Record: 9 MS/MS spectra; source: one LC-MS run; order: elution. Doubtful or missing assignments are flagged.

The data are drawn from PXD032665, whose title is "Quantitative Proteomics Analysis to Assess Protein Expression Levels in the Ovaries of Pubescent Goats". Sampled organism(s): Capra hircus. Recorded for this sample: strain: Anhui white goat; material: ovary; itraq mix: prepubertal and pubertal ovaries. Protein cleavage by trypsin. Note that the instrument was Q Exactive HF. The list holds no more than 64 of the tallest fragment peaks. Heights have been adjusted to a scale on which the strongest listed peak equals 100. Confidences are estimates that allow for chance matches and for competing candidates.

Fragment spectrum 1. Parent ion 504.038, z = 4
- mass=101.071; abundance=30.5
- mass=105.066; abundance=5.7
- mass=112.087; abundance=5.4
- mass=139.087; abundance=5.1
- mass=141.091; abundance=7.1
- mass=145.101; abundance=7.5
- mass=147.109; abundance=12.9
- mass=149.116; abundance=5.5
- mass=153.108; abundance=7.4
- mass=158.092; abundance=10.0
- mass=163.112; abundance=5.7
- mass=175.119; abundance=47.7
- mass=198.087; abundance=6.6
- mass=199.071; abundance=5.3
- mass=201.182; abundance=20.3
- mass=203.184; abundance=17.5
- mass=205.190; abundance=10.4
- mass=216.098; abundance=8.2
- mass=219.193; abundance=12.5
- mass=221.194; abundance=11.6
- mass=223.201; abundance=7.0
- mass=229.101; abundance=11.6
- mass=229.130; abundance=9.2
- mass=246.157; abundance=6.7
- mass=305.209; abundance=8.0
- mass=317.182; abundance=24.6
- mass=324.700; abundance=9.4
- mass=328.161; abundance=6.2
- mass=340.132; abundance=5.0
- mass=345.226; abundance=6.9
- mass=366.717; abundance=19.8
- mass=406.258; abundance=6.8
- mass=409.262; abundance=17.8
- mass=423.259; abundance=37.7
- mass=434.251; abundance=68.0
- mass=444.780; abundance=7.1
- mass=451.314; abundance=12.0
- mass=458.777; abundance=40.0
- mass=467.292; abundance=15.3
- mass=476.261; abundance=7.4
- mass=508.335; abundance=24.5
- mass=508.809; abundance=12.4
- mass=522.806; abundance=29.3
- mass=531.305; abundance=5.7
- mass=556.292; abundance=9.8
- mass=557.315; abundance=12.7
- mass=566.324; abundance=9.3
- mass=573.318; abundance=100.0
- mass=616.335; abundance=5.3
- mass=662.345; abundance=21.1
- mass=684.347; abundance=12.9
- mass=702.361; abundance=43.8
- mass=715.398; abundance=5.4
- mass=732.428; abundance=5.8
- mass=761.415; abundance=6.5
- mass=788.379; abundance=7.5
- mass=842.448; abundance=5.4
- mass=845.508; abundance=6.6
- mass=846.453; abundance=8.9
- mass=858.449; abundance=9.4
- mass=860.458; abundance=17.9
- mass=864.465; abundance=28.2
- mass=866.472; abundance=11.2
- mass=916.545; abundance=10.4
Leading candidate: [iTRAQ8plex]-GRDVIAQSQSGTGK[iTRAQ8plex] picked at isotope +1
Estimated confidence: firm, 99%
Labelled peaks: 101.07 is immonium Q | 112.09 is immonium R-NH3 | 198.09 is int GTG-H2O | 216.10 is int GTG | 246.16 is y2-NH3²⁺ | 305.21 is cleaved tag | 317.18 is b3²⁺ | 324.70 is y4-H2O²⁺ | 366.72 is b4²⁺ | 423.26 is b5²⁺ | 451.31 is y1 | 458.78 is b6²⁺ | 508.34 is y2 | 522.81 is b7²⁺ | 557.32 is b8-H2O²⁺ | 566.32 is b8²⁺ | 616.34 is b3-NH3 | 715.40 is b4-NH3 | 732.43 is b4 | 845.51 is b5 | 864.47 is y6-NH3 | 916.55 is b6

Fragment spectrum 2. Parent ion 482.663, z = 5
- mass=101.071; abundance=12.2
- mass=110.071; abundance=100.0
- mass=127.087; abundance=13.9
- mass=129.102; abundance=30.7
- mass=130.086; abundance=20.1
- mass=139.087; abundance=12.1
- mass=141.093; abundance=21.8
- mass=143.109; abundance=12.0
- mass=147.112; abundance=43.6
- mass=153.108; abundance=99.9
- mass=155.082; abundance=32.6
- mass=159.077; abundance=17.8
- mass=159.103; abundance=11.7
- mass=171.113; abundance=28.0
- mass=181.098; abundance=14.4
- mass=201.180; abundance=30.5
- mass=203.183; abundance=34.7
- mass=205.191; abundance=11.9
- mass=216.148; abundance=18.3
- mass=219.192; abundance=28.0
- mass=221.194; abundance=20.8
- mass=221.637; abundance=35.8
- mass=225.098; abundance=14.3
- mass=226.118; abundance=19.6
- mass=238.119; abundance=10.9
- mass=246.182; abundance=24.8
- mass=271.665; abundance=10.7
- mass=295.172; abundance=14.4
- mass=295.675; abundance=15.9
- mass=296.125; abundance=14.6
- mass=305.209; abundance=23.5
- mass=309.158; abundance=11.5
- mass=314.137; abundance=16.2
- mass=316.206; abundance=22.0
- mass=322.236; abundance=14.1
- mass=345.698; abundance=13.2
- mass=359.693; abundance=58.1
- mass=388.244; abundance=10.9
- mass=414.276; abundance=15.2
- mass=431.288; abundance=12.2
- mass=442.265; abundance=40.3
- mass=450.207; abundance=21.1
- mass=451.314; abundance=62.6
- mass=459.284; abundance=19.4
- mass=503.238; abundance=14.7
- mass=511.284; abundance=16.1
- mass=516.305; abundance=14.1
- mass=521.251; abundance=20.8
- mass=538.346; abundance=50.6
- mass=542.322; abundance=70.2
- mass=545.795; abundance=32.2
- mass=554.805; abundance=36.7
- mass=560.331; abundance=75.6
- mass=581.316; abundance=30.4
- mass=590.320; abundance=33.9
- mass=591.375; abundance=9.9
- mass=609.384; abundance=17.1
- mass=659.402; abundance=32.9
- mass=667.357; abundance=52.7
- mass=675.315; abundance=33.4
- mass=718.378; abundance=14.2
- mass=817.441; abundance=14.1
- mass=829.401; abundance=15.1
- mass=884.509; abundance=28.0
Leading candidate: [iTRAQ8plex]-T[Dehydrated]ATVPQHSAPGPGPTDASK[iTRAQ8plex]
Estimated confidence: good, 85%
Could also be: [iTRAQ8plex]-TAT[Dehydrated]VPQHSAPGPGPTDASK[iTRAQ8plex] - speculative, 5%
Labelled peaks (first sequence): 101.07 is immonium Q | 110.07 is immonium H | 226.12 is int APG | 305.21 is cleaved tag | 388.24 is b1 | 431.29 is a2 | 450.21 is int PQHS | 451.31 is y1 | 459.28 is b2 | 511.28 is b7²⁺ | 538.35 is y2 | 542.32 is b3-H2O | 545.80 is b8-H2O²⁺ | 554.81 is b8²⁺ | 560.33 is b3 | 581.32 is b9-H2O²⁺ | 590.32 is b9²⁺ | 591.38 is y3-H2O | 609.38 is y3 | 659.40 is b4 | 667.36 is b11²⁺ | 884.51 is b6

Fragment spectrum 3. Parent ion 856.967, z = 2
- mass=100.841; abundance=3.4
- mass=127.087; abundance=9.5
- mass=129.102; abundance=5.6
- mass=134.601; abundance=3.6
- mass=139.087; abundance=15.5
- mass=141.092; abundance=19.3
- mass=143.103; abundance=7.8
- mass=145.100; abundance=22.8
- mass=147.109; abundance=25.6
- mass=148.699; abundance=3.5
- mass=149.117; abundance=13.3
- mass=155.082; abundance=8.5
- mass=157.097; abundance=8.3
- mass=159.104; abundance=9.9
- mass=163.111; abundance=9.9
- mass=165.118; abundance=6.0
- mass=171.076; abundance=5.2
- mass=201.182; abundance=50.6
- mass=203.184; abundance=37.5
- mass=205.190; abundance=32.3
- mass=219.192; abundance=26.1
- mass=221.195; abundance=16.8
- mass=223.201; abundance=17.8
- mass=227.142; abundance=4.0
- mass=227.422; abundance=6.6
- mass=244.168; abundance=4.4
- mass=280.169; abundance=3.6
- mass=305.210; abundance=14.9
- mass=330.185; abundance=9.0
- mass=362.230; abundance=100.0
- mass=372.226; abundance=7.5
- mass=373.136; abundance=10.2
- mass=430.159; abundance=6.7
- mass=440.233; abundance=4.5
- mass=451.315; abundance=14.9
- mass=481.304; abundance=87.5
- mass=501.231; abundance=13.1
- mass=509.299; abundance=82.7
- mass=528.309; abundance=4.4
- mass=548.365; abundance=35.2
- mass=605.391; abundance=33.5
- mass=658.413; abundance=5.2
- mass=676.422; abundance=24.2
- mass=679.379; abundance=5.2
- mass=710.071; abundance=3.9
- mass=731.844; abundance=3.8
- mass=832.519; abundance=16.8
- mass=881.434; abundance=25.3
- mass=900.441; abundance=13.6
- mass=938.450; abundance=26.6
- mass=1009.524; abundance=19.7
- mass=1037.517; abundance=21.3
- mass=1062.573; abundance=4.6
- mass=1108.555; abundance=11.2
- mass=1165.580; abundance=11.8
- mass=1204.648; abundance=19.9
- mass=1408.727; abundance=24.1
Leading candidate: [iTRAQ8plex]-GFP[Oxidation]GSDGVAGPK[iTRAQ8plex]
Estimated confidence: fair, 75%
Could also be: anything else - speculative, 25%
Labelled peaks: 127.09 is int GP-CO | 129.10 is int GV-CO | 155.08 is int GP | 157.10 is int GV | 171.08 is int P[Oxidation]G | 305.21 is cleaved tag | 362.23 is b1 | 373.14 is int P[Oxidation]GSD | 451.32 is y1 | 481.30 is a2 | 509.30 is b2 | 548.37 is y2 | 605.39 is y3 | 658.41 is y4-H2O | 676.42 is y4 | 679.38 is b4 | 832.52 is y6 | 881.43 is b6 | 938.45 is b7 | 1009.52 is a8 | 1037.52 is b8 | 1108.56 is b9 | 1165.58 is b10 | 1204.65 is y10

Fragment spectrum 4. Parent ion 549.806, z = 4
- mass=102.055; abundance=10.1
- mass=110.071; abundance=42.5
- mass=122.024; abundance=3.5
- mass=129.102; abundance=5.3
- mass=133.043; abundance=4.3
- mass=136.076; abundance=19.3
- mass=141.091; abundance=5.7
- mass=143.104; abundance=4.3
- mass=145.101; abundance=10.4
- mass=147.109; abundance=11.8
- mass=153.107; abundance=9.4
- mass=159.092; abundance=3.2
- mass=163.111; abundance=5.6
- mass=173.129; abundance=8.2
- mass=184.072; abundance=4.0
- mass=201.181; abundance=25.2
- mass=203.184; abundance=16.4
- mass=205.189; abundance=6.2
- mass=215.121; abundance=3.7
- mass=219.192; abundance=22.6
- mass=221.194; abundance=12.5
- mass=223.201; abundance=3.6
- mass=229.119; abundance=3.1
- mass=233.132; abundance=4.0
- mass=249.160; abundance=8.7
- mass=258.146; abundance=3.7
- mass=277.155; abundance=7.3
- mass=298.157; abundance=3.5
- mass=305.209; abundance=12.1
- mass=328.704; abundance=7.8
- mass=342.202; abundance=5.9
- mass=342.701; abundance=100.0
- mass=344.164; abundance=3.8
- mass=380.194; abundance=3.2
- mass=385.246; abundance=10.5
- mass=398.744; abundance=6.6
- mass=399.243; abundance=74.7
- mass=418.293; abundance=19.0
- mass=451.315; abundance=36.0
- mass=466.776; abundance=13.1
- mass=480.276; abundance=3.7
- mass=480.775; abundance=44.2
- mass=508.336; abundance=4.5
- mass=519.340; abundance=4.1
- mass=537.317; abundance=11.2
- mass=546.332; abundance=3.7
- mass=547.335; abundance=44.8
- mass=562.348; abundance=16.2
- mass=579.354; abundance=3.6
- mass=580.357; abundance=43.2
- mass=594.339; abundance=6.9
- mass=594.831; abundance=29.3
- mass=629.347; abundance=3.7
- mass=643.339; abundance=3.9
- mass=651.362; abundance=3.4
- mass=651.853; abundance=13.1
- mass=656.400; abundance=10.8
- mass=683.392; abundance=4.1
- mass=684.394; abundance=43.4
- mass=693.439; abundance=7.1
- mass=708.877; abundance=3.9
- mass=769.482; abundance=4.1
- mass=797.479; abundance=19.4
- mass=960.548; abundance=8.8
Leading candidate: [iTRAQ8plex]-LEHLYLNN[Deamidated]NSIEK[iTRAQ8plex]
Estimated confidence: tentative, 40%
Could also be: [iTRAQ8plex]-LEHLYLN[Deamidated]NNSIEK[iTRAQ8plex] - speculative, 35%; [iTRAQ8plex]-LEHLYLNNN[Deamidated]SIEK[iTRAQ8plex] - speculative, 20%
Labelled peaks (first sequence): 102.06 is immonium E | 110.07 is immonium H | 136.08 is immonium Y | 249.16 is int LY-CO | 277.16 is int LY | 305.21 is cleaved tag | 342.70 is b3²⁺ | 380.19 is int EHL | 399.24 is b4²⁺ | 418.29 is b1 | 451.32 is y1 | 480.78 is b5²⁺ | 519.34 is a2 | 537.32 is b6²⁺ | 547.34 is b2 | 562.35 is y2-H2O | 580.36 is y2 | 594.34 is b7²⁺ | 643.34 is b8-NH3²⁺ | 651.85 is b8²⁺ | 656.40 is a3 | 684.39 is b3 | 693.44 is y3 | 708.88 is b9²⁺ | 769.48 is a4 | 797.48 is b4 | 960.55 is b5

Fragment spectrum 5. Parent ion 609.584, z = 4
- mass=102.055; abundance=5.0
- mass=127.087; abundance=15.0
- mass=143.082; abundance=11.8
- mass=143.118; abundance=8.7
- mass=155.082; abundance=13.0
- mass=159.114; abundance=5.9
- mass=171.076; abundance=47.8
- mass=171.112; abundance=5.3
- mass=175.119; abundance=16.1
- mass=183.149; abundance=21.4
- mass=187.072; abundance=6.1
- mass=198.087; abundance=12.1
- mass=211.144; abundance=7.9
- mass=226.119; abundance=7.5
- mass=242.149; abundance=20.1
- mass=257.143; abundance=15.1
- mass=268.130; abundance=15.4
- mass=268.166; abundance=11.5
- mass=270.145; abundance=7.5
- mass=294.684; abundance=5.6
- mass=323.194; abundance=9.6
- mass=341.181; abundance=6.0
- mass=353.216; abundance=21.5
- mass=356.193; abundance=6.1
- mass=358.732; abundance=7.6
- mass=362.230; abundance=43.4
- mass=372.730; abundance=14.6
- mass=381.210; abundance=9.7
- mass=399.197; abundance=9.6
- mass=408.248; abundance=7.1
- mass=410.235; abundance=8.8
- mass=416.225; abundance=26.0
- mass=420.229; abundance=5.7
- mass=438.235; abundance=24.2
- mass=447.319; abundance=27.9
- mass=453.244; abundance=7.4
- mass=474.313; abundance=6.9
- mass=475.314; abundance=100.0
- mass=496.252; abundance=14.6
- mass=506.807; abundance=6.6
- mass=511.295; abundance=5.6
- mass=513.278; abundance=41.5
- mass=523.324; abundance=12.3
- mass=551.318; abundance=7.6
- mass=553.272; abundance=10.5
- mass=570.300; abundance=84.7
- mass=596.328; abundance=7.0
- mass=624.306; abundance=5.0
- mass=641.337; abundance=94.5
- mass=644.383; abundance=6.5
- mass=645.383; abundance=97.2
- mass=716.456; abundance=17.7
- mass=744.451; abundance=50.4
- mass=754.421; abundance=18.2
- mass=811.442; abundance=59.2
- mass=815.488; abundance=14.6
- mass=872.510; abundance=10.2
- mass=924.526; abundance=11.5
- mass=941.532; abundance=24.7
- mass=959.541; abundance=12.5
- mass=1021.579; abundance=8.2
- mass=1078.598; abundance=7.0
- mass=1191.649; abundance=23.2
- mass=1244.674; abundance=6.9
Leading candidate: [iTRAQ8plex]-GLP[Oxidation]GVAGSVGEP[Oxidation]GPLGIAGPP[Oxidation]GAR
Estimated confidence: fair, 75%
Could also be: anything else - speculative, 25%
Labelled peaks: 102.06 is immonium E | 127.09 is int GP-CO | 143.08 is int P[Oxidation]G-CO | 143.12 is int VA-CO | 155.08 is int GP | 171.08 is int P[Oxidation]G | 171.11 is int VA | 175.12 is y1 | 183.15 is int PL-CO | 187.07 is int GE | 211.14 is int PL | 226.12 is int AGP | 242.15 is int GIA | 257.14 is y5²⁺ | 268.13 is int P[Oxidation]GP | 268.17 is int GPL | 270.15 is int P[Oxidation]GV | 341.18 is int P[Oxidation]GVA | 362.23 is b1 | 399.20 is y4-NH3 | 416.23 is y4 | 438.24 is int P[Oxidation]GPLG | 447.32 is a2 | 475.31 is b2 | 496.25 is y5-NH3 | 511.30 is y11²⁺ | 513.28 is y5 | 551.32 is int P[Oxidation]GPLGI | 553.27 is y6-NH3 | 570.30 is y6 | 596.33 is y13²⁺ | 624.31 is y7-NH3 | 641.34 is y7 | 645.38 is b4 | 716.46 is a5 | 744.45 is b5 | 754.42 is y8 | 811.44 is y9 | 815.49 is b6 | 872.51 is b7 | 924.53 is y10 | 941.53 is b8-H2O | 959.54 is b8 | 1021.58 is y11 | 1078.60 is y12 | 1191.65 is y13 | 1244.67 is b11

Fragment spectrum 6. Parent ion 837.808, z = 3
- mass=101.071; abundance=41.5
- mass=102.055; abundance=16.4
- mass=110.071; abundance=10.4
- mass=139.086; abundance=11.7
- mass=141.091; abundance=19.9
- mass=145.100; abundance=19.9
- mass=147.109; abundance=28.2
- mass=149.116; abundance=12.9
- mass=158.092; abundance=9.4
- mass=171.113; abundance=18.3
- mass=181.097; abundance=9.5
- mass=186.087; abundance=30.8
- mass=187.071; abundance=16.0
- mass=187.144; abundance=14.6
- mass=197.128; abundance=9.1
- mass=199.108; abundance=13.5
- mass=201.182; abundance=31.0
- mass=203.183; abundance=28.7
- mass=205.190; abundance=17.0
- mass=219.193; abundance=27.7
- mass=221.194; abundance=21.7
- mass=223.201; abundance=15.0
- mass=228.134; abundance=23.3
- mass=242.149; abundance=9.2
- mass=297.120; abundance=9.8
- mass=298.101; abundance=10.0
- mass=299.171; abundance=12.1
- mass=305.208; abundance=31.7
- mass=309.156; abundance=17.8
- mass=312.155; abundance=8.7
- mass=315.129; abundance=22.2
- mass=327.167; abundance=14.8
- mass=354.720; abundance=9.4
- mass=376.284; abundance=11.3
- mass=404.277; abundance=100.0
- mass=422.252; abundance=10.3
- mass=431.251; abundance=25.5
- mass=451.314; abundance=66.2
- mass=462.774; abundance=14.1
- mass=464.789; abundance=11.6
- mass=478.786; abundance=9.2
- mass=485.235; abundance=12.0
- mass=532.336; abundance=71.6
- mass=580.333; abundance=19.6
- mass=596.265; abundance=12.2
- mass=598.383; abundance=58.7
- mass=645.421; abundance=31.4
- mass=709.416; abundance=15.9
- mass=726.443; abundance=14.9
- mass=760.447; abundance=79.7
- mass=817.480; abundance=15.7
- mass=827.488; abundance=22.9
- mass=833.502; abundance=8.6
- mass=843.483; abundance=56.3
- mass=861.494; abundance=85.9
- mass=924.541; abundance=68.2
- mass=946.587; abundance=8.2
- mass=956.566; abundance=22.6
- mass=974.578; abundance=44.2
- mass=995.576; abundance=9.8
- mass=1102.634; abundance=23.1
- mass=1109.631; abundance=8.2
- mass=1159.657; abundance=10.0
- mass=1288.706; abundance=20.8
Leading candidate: [iTRAQ8plex]-VQLDTIQGELNAPTQFK[iTRAQ8plex] picked at isotope +1
Estimated confidence: firm, 99%
Labelled peaks: 101.07 is immonium Q | 102.06 is immonium E | 158.09 is int QG-CO | 171.11 is int PT-CO | 181.10 is int PT-H2O | 186.09 is int QG | 187.07 is int GE | 199.11 is int PT | 228.13 is int LN | 242.15 is int QL | 297.12 is int QGE-H2O | 299.17 is int IQG | 305.21 is cleaved tag | 309.16 is int PTQ-H2O | 315.13 is int QGE | 327.17 is int PTQ | 376.28 is a1 | 404.28 is b1 | 451.31 is y1 | 462.77 is y5²⁺ | 532.34 is b2 | 598.38 is y2 | 645.42 is b3 | 709.42 is y3-NH3 | 726.44 is y3 | 760.45 is b4 | 827.49 is y4 | 833.50 is a5 | 843.48 is b5-H2O | 861.49 is b5 | 924.54 is y5 | 946.59 is a6 | 956.57 is b6-H2O | 974.58 is b6 | 995.58 is y6 | 1102.63 is b7 | 1159.66 is b8 | 1288.71 is b9

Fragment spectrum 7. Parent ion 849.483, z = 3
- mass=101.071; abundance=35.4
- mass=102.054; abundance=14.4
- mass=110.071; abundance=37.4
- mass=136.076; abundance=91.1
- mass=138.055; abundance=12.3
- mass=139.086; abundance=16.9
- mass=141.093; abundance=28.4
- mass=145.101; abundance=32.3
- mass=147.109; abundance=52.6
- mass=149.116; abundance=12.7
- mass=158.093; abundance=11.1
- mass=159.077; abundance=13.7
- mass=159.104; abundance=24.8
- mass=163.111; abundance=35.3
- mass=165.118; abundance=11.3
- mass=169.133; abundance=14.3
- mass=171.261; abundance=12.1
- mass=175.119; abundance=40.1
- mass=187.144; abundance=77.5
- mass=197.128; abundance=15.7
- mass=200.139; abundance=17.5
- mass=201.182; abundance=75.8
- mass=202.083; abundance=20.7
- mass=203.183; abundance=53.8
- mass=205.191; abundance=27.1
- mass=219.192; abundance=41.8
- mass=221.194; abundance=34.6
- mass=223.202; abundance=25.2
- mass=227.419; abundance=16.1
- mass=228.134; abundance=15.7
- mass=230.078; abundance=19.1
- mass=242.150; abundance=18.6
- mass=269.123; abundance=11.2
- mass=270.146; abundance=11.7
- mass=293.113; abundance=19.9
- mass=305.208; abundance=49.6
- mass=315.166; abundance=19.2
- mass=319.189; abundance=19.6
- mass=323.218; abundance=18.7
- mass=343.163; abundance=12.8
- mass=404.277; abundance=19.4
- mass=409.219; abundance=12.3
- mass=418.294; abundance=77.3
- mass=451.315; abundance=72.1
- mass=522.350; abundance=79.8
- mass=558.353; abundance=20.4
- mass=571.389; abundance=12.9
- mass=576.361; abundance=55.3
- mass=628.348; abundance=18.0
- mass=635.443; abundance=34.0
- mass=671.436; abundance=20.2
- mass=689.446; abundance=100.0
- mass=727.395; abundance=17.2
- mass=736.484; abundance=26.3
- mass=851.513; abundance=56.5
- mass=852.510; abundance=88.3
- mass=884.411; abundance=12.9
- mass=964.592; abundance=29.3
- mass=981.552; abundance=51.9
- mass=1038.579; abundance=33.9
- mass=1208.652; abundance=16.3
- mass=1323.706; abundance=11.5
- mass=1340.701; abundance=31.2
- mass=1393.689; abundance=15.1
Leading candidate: [iTRAQ8plex]-IGTIYEGTSNIQLN[Deamidated]TIAK[iTRAQ8plex] picked at isotope +1
Estimated confidence: good, 90%
Labelled peaks: 101.07 is immonium Q | 102.05 is immonium E | 136.08 is immonium Y | 159.08 is int GT | 200.14 is int NI-CO | 202.08 is int SN | 228.13 is int NI | 242.15 is int IQ | 293.11 is int YE | 305.21 is cleaved tag | 315.17 is int SNI | 418.29 is b1 | 451.32 is y1 | 522.35 is y2 | 558.35 is b3-H2O | 576.36 is b3 | 635.44 is y3 | 671.44 is b4-H2O | 689.45 is b4 | 736.48 is y4 | 851.51 is y5 | 852.51 is b5 | 964.59 is y6 | 981.55 is b6 | 1038.58 is b7 | 1208.65 is b9-H2O | 1340.70 is b10

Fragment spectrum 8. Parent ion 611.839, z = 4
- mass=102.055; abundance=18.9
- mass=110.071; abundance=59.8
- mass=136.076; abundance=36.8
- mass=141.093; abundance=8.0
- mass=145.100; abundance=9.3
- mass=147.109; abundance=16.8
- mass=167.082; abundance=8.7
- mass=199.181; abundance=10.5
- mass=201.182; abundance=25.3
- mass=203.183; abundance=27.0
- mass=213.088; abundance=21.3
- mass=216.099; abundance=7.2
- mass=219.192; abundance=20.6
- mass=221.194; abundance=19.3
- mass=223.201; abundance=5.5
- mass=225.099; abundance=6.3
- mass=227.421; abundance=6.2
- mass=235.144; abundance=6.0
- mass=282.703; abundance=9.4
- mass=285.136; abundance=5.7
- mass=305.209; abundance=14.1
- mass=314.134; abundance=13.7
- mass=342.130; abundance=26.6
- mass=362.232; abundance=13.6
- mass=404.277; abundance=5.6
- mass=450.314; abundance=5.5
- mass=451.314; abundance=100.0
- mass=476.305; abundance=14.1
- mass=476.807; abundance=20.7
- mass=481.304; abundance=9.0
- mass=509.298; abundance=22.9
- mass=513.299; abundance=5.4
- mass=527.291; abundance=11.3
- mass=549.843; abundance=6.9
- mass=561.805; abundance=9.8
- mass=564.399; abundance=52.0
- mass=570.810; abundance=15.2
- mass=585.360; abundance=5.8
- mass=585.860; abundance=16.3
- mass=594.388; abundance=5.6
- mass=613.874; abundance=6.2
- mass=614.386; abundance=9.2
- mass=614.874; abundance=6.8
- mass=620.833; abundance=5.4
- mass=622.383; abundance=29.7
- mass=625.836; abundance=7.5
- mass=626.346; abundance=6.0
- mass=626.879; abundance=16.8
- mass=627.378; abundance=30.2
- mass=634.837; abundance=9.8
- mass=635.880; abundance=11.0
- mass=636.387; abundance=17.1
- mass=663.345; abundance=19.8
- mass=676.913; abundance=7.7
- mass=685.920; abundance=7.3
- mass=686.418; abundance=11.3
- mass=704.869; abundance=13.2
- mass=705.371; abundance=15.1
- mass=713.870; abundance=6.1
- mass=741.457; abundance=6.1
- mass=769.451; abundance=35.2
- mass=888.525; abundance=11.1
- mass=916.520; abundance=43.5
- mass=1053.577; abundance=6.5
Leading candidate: [iTRAQ8plex]-GFLFFHSQGTPN[Deamidated]EIIK[iTRAQ8plex]
Estimated confidence: fair, 80%
Could also be: [iTRAQ8plex]-GFLFFHSQGTPNEIIK[iTRAQ8plex] picked at isotope +1 - speculative, 10%
Labelled peaks (first sequence): 102.06 is immonium E | 110.07 is immonium H | 213.09 is int PN[Deamidated] | 225.10 is int HS | 282.70 is y2²⁺ | 285.14 is int FH | 305.21 is cleaved tag | 314.13 is int TPN[Deamidated] | 342.13 is int PN[Deamidated]E | 362.23 is b1 | 451.31 is y1 | 481.30 is a2 | 509.30 is b2 | 527.29 is b6²⁺ | 561.81 is b7-H2O²⁺ | 564.40 is y2 | 570.81 is b7²⁺ | 594.39 is a3 | 622.38 is b3 | 625.84 is b8-H2O²⁺ | 634.84 is b8²⁺ | 663.35 is b9²⁺ | 704.87 is b10-H2O²⁺ | 705.37 is b10-H2O²⁺+i | 713.87 is b10²⁺ | 741.46 is a4 | 769.45 is b4 | 888.53 is a5 | 916.52 is b5 | 1053.58 is b6

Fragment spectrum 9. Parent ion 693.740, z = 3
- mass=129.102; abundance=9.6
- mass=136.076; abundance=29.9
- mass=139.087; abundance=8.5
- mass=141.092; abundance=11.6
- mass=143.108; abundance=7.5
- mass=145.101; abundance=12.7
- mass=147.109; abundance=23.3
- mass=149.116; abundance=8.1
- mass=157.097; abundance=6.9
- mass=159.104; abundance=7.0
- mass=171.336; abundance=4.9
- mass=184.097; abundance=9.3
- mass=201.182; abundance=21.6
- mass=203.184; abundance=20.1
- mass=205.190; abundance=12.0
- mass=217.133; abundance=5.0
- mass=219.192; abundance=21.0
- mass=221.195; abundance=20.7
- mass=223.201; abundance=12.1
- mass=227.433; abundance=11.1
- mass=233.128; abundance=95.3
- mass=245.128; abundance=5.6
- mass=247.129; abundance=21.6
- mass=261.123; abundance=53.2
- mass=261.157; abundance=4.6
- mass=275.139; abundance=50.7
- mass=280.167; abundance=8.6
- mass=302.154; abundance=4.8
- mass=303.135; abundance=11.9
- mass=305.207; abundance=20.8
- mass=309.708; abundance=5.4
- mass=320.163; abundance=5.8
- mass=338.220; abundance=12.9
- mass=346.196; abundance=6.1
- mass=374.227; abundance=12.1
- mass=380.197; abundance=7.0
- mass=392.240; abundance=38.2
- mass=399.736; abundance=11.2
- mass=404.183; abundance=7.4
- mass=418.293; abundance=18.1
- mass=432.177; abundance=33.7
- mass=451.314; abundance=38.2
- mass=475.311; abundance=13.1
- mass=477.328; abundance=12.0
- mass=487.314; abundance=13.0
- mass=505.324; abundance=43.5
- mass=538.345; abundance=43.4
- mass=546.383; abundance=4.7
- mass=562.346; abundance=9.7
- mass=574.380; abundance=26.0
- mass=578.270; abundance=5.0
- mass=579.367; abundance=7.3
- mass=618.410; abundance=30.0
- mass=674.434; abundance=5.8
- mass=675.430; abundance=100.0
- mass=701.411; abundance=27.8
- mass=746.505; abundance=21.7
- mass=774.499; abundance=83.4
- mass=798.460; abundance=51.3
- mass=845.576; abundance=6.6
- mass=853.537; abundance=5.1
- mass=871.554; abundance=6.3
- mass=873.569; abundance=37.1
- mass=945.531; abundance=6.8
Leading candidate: [iTRAQ8plex]-SIIGVVPYFPYSK[iTRAQ8plex] picked at isotope +1
Estimated confidence: firm, 99%
Labelled peaks: 129.10 is int GV-CO | 136.08 is immonium Y | 157.10 is int GV | 217.13 is int FP-CO | 233.13 is int PY-CO | 245.13 is int FP | 261.12 is int PY | 392.24 is b1 | 399.74 is y4²⁺ | 451.31 is y1 | 477.33 is a2 | 487.31 is b2-H2O | 505.32 is b2 | 538.35 is y2 | 618.41 is b3 | 675.43 is b4 | 701.41 is y3 | 746.51 is a5 | 774.50 is b5 | 798.46 is y4 | 845.58 is a6 | 873.57 is b6 | 945.53 is y5